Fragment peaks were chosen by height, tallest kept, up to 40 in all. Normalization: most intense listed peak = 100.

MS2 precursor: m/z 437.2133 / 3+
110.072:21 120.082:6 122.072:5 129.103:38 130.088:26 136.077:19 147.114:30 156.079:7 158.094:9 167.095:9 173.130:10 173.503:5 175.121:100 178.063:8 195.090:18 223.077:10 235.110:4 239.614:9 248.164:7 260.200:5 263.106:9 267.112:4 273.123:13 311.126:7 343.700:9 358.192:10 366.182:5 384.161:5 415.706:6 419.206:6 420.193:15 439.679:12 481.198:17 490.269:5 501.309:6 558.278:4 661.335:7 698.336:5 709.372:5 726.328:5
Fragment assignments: 147.114 is y1 +K, 260.200 is y2 +I, 558.278 is y10^2, 195.090 is b2 +GH, 311.126 is b6^2, 439.679 is b8^2 +EQ, 129.103 is y1-18, 130.088 is y1-17, 481.198 is b9-18^2, 167.095 is a2, 110.072 is H immonium
Peptide: GHSSHDEQTAIK
Certainty: good, 90%
Formula: C53H84N18O21; Theoretical neutral mass: 1308.6058 Da; Intensity explained: 37%; Source protein: 3'(2'),5'-bisphosphate nucleotidase (MET22, P32179); Organism: Saccharomyces cerevisiae; Measured neutral mass: 1308.618 Da

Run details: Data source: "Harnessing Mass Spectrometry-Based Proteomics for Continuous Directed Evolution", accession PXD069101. The sample material stems from Saccharomyces cerevisiae. The sample: method: nano C18 LC, Orbitrap Fusion DDA, label-free. Enzymatic digestion was performed using trypsin. How were the ions fragmented? By HCD.